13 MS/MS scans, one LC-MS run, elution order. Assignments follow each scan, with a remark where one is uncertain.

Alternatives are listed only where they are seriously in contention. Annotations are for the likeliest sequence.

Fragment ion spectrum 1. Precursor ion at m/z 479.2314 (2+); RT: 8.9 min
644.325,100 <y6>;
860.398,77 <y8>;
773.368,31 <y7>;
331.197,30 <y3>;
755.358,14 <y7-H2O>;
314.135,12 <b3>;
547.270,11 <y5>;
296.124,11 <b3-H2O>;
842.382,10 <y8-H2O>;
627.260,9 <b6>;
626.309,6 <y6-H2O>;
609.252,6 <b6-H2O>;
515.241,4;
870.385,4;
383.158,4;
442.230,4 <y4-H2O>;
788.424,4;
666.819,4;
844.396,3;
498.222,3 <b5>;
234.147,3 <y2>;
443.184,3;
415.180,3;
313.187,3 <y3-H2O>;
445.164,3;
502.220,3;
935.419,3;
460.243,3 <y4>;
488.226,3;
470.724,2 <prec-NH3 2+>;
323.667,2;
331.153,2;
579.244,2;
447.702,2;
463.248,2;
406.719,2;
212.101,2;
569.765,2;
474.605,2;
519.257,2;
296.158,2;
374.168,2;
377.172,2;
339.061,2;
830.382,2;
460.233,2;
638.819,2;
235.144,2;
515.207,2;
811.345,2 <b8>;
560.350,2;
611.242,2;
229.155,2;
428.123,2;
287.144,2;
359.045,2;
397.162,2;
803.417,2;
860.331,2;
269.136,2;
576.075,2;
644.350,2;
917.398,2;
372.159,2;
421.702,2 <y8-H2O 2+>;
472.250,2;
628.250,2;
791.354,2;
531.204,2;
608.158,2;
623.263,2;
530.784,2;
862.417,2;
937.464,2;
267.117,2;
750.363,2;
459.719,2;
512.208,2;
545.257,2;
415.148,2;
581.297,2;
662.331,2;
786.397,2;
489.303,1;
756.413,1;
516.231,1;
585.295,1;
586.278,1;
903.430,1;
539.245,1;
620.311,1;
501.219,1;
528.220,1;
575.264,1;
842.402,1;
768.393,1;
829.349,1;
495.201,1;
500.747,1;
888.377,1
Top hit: PSEPSEPSK
Confidence: almost certain
Modified residues: none; Matched intensity: 68%; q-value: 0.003; Precursor neutral mass: 956.448 Da

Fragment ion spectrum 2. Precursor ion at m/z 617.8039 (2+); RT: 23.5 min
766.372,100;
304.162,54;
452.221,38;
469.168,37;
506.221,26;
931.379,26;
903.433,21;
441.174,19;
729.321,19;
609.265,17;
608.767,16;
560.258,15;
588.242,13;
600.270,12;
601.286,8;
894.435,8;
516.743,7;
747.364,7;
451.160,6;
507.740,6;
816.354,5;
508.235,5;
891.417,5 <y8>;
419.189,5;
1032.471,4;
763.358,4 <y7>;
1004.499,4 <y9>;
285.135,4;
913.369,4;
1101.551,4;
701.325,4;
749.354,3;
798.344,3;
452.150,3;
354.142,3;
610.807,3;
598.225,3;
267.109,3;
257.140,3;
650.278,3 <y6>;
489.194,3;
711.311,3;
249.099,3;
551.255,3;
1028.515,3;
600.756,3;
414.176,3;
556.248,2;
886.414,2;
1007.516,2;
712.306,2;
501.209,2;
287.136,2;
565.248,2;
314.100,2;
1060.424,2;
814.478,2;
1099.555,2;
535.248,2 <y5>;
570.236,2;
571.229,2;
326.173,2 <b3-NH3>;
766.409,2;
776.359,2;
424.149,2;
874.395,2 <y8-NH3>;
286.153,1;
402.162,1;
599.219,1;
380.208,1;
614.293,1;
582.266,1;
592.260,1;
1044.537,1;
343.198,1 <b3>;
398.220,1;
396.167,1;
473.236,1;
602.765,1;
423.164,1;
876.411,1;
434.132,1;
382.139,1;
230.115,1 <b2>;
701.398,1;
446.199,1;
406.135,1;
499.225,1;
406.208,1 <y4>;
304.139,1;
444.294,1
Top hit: TQLQLDEGSSR isolated at M+1
Confidence: about even
Lower-ranked matches: TQ(+0.98)LQLDEGSSR, less likely
A deamidated peptide is hard to tell from a heavier isotope of the unmodified one.
Precursor neutral mass: 1233.593 Da (M+1 peak)

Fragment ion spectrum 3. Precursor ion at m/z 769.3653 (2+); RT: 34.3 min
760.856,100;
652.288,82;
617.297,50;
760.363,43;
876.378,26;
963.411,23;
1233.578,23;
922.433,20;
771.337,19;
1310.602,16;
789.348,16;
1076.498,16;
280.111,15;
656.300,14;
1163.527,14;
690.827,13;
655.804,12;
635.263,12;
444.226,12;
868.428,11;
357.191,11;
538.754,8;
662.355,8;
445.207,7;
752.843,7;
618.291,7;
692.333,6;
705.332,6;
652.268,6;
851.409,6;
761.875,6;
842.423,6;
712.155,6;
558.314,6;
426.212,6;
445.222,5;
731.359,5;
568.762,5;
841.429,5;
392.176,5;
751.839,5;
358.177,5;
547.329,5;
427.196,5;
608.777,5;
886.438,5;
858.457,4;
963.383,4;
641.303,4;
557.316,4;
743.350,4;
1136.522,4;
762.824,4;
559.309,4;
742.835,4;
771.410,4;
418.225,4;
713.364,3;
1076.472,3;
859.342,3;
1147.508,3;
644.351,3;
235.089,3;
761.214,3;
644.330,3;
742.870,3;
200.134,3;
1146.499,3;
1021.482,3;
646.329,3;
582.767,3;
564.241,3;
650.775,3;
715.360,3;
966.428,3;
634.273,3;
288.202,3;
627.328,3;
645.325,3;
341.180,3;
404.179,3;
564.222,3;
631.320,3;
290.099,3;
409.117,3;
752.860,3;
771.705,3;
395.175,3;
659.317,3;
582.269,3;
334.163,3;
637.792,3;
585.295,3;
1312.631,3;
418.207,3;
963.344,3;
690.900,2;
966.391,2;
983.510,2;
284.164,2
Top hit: not identified
Precursor neutral mass: 1536.716 Da

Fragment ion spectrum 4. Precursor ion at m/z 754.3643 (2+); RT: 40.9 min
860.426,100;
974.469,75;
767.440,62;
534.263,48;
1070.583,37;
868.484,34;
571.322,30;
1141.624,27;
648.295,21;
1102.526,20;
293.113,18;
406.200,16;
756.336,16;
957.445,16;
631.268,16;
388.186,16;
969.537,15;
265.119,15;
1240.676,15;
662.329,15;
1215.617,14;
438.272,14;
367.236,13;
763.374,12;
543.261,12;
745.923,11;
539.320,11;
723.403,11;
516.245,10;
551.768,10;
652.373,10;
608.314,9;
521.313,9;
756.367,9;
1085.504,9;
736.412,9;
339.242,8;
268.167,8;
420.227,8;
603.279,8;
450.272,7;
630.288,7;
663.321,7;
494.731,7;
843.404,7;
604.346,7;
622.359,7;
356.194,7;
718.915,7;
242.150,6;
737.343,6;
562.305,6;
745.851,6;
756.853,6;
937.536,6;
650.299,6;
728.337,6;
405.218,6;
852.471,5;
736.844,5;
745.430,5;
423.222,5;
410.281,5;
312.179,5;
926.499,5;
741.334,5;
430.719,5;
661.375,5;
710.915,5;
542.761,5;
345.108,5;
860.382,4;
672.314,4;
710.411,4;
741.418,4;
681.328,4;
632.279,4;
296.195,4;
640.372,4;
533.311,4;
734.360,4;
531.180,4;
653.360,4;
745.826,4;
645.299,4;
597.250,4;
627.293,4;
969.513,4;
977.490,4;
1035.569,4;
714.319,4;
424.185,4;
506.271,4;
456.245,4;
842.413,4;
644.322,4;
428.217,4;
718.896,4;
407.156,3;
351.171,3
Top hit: no confident match
Precursor neutral mass: 1506.714 Da

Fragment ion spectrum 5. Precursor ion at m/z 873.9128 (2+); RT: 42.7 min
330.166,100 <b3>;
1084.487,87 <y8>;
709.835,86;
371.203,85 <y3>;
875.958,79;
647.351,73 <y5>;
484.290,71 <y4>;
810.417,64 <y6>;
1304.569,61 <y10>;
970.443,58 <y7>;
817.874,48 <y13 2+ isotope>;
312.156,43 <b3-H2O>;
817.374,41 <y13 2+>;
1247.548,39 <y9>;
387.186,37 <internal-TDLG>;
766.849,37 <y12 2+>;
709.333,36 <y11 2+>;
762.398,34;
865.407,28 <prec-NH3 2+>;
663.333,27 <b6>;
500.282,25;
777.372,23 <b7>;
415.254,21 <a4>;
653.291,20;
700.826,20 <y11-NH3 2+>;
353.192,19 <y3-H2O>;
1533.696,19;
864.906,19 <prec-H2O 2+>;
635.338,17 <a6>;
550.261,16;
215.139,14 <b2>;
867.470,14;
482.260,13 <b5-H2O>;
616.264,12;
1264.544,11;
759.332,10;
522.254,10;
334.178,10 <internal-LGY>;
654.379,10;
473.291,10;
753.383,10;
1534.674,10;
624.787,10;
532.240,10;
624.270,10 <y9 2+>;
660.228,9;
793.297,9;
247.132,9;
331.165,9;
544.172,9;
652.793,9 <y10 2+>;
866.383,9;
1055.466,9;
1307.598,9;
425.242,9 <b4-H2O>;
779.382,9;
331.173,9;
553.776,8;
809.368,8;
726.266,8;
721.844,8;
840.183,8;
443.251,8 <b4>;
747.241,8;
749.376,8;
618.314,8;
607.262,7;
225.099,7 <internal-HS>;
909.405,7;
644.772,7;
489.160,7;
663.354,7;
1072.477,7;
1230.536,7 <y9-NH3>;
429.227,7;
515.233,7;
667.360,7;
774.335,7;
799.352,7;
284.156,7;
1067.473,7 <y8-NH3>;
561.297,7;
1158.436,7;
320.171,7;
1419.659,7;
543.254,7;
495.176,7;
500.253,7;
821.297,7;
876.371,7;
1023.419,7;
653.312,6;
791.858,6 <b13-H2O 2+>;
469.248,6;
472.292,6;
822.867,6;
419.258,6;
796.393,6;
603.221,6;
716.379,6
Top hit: ITDLGYNC(+57.02)YYIHSK
Confidence: more likely than not
Precursor neutral mass: 1745.811 Da

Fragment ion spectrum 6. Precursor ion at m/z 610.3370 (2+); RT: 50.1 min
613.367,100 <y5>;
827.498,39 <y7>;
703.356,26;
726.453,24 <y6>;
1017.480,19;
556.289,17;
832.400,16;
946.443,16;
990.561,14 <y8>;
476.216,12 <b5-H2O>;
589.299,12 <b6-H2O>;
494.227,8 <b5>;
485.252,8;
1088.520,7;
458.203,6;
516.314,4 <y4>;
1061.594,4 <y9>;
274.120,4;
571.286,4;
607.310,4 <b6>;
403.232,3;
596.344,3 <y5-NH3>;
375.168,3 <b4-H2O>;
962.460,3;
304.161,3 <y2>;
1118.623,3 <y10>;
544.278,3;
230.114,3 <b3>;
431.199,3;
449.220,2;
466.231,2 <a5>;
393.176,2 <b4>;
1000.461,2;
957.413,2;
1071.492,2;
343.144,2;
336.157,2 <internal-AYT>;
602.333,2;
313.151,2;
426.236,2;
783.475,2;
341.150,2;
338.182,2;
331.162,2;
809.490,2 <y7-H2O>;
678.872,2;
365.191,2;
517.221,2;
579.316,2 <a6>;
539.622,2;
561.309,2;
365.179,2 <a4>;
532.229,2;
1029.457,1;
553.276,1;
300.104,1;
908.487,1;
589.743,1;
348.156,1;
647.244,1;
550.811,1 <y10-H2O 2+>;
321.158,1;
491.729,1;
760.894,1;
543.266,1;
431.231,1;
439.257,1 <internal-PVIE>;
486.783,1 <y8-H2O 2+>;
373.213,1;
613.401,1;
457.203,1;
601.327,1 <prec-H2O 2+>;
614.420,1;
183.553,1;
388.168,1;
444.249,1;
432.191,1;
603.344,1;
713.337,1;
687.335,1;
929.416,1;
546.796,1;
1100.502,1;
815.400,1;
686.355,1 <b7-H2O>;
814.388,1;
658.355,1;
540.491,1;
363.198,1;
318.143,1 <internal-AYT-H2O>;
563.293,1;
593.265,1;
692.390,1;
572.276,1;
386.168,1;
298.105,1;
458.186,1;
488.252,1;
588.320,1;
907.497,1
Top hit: TGAYTIPVIER
Confidence: more likely than not
Lower-ranked matches: TGAYTIPIVER, less likely
More than one sequence is compatible with the scan.
Precursor neutral mass: 1218.659 Da

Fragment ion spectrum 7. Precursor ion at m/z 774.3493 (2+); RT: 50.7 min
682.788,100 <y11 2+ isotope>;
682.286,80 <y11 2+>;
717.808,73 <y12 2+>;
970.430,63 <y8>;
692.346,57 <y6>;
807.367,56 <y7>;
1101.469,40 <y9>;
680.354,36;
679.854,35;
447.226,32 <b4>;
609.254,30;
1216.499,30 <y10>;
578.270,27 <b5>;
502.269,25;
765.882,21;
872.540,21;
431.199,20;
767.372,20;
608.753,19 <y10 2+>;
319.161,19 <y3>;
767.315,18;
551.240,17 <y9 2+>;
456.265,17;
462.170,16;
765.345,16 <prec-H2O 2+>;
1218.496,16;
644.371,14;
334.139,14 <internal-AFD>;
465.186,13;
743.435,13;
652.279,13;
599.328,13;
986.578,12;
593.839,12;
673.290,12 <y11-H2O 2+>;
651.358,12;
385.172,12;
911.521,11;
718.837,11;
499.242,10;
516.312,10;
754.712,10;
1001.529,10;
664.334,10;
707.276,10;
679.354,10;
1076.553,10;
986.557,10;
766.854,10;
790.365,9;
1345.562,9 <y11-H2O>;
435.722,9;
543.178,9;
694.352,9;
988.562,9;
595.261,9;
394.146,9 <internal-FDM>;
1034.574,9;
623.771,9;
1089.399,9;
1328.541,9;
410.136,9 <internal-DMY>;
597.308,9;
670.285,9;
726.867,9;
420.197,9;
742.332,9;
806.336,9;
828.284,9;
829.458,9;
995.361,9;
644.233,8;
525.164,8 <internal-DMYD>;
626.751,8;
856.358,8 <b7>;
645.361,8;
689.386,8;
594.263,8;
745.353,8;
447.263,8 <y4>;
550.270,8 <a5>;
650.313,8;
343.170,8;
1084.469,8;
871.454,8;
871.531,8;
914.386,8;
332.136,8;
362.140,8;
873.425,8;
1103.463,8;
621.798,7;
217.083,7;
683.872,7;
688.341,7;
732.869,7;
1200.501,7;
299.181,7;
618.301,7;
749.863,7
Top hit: LAFDMYDMNKN(+0.98)GK
Confidence: highly likely
Modified residues: deamidation on N11; Matched intensity: 45%; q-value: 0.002; Precursor neutral mass: 1546.684 Da

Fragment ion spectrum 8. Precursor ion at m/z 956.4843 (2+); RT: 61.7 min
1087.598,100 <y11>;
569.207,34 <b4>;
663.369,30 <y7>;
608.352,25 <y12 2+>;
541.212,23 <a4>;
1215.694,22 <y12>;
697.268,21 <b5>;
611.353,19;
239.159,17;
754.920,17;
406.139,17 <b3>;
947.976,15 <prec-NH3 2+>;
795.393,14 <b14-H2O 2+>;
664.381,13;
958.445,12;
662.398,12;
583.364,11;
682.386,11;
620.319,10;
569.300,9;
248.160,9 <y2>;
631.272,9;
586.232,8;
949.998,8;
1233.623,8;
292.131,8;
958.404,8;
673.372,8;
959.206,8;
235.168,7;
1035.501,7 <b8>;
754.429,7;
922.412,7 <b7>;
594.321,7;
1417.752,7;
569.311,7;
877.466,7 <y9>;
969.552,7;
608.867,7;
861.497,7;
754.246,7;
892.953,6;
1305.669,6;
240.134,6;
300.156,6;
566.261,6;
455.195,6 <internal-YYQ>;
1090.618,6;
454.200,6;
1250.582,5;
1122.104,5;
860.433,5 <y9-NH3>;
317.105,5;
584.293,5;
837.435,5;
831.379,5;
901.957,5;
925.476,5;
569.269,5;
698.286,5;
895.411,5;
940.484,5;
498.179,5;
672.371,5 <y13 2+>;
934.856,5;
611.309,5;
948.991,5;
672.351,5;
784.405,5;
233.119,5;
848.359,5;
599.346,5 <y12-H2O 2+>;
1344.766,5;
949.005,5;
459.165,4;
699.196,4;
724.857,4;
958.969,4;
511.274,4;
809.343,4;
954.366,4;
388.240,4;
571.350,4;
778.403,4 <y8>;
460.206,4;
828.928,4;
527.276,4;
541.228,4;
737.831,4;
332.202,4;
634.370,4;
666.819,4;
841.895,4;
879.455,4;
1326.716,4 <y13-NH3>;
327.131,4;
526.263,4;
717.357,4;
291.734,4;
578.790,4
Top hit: C(+39.99)VYYQKPLVDSGTLGTK
Confidence: more likely than not
Precursor neutral mass: 1910.954 Da

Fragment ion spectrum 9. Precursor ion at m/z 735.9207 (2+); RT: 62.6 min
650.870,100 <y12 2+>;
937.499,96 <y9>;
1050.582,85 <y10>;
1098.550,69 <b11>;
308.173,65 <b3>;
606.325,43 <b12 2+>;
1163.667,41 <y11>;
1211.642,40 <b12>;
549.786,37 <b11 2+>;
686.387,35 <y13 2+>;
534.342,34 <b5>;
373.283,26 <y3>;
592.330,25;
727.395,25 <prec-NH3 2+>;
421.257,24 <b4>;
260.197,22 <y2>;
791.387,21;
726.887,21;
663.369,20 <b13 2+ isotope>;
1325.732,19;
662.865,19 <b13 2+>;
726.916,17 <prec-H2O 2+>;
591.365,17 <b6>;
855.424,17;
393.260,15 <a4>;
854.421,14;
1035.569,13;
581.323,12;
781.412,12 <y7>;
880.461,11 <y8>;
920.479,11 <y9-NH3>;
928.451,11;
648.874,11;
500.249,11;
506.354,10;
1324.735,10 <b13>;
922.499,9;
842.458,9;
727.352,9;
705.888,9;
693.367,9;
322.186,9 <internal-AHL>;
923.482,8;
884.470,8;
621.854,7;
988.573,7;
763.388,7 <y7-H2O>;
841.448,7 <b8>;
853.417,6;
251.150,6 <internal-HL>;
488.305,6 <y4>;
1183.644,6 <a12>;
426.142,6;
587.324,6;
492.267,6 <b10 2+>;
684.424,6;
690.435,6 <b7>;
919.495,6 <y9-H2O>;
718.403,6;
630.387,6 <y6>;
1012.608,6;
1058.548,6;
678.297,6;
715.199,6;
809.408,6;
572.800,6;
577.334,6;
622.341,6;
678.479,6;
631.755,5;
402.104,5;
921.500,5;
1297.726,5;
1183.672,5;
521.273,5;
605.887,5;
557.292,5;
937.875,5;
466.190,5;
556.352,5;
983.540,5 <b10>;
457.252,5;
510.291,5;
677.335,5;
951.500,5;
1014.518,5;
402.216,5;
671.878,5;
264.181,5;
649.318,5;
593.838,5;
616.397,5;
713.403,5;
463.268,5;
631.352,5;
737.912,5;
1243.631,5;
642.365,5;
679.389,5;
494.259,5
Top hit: VAHLLGVEAADLLK, carrying a sodium ion in place of a proton (+21.982 Da) at an undetermined site
Confidence: about even
Lower-ranked matches: VAHLLGVEAADLIK plus a sodium ion in place of a proton (+21.982 Da), site not determined, about even
Leucine and isoleucine cannot be told apart here.
Precursor neutral mass: 1469.827 Da

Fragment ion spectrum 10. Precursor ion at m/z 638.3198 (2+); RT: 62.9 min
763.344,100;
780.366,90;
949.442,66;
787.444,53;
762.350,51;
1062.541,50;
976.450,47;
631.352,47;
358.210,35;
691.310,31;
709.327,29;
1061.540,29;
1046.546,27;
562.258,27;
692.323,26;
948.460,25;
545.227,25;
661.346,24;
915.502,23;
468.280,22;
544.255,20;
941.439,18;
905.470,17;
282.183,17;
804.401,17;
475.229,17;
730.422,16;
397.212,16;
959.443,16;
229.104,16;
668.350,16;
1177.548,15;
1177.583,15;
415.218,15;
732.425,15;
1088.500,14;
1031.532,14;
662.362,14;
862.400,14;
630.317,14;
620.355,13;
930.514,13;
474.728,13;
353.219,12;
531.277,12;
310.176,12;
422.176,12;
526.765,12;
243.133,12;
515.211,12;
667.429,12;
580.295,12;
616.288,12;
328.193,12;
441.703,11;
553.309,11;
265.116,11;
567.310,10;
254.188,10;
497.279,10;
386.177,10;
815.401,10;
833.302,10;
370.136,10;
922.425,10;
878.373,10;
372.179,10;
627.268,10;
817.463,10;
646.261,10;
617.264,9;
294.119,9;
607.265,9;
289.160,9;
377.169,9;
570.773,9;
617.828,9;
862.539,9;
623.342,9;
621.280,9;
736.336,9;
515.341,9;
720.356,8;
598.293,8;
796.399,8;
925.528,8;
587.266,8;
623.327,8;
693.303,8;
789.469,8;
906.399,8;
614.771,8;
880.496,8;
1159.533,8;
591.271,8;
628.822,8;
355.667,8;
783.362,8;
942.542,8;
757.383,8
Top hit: unidentified
Precursor neutral mass: 1274.625 Da

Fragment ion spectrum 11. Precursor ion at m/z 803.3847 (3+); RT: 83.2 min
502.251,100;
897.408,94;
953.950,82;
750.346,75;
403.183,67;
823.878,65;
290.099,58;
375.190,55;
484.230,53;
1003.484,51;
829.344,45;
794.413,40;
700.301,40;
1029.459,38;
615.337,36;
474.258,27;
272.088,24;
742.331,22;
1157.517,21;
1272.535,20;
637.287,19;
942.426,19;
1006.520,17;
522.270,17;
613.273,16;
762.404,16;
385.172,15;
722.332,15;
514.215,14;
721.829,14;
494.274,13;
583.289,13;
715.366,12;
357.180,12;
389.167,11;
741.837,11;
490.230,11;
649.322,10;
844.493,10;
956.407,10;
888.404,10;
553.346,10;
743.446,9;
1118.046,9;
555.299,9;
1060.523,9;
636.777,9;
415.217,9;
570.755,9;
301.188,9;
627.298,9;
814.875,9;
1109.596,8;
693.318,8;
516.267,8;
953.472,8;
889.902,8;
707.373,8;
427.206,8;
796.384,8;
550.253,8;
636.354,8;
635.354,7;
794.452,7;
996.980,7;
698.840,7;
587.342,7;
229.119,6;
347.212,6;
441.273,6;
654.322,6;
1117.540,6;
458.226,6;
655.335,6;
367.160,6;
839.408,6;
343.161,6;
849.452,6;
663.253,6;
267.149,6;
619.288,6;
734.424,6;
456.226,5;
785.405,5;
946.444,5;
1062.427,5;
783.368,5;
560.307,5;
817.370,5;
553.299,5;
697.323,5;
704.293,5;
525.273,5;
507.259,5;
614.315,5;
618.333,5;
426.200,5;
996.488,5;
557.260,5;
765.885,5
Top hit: no confident match
Precursor neutral mass: 2407.132 Da

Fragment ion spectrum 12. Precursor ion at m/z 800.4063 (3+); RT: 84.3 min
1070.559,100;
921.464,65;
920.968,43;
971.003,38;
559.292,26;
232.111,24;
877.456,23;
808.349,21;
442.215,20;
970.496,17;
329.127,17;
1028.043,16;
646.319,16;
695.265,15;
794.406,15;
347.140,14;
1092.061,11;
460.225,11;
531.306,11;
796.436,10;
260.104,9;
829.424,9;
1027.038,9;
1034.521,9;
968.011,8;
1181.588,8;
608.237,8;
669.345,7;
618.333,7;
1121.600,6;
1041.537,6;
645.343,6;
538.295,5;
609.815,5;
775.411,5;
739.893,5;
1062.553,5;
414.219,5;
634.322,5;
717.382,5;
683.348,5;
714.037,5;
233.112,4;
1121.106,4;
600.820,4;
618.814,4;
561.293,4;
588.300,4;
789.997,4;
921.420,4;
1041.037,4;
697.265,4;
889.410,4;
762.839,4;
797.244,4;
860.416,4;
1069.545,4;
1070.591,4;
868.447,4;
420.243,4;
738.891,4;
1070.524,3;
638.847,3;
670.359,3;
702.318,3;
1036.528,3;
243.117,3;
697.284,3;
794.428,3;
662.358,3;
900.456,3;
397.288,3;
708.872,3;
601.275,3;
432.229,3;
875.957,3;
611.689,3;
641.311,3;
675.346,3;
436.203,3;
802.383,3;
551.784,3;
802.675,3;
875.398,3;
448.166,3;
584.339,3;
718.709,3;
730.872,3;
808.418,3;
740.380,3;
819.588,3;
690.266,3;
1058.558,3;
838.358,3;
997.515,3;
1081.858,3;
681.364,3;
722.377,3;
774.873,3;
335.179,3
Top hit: none found
Precursor neutral mass: 2398.197 Da

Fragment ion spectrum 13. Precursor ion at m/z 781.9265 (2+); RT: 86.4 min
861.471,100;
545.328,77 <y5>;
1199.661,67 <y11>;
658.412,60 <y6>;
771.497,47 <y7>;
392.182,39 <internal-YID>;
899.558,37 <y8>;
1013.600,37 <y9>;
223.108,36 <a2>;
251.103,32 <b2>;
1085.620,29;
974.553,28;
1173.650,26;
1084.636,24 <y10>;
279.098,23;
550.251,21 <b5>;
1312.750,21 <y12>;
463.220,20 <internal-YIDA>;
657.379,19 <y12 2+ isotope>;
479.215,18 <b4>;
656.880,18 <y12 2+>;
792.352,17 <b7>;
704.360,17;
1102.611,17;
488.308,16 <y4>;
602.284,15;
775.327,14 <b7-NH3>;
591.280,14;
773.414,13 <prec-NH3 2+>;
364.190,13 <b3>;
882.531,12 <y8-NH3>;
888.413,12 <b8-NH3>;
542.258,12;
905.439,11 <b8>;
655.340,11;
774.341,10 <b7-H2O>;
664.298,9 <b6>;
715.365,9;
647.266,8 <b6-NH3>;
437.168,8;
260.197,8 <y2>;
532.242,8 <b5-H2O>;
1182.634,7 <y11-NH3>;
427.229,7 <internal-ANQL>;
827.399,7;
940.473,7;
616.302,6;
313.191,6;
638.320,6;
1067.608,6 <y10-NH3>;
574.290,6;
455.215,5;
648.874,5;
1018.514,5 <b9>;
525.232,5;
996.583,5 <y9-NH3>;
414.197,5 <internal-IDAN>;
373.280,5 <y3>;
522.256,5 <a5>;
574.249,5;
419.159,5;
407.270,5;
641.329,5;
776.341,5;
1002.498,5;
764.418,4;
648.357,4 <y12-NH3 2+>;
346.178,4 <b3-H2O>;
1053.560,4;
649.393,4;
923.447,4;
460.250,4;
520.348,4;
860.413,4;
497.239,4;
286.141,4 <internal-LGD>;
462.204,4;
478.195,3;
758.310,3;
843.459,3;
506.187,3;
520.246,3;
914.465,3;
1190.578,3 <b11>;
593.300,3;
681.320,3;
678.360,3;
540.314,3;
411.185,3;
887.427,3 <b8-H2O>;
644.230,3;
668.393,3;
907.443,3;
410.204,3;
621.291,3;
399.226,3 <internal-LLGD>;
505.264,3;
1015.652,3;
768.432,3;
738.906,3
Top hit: SYIDANQLLGDIIK
Confidence: more likely than not
Precursor neutral mass: 1561.838 Da

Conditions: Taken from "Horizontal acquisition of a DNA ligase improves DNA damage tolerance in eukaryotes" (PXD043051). Taxon: Adineta vaga. Protein digestion was performed with trypsin. Mass spectrometer used: timsTOF Pro.